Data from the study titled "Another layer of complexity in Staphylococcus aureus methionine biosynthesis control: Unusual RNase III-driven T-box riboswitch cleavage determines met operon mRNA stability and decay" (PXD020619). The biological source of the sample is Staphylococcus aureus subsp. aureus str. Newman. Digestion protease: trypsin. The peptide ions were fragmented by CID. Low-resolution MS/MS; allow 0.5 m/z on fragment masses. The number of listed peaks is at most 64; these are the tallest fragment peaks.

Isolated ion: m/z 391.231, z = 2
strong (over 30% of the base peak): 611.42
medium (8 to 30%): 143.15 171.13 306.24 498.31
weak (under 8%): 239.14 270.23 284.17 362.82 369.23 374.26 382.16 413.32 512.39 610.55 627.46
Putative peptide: GLLEVDK[Label:13C(6)15N(2)] - 0.99
Modified residues: a heavy SILAC label on K7
Formula: C28[13C]6H60N6[15N]2O12
Bond coverage: 5 of 6
What each peak is: y5+ 611.42 | y4+ 498.31 | b2+ 171.13 | a2+ 143.15 | y5++ 306.24 | b3+ 284.17 | y3+ 369.23 | precursor-H2O++ 382.16 | b4+ 413.32 | b6+ 627.46 | y2+ 270.23 | b5+ 512.39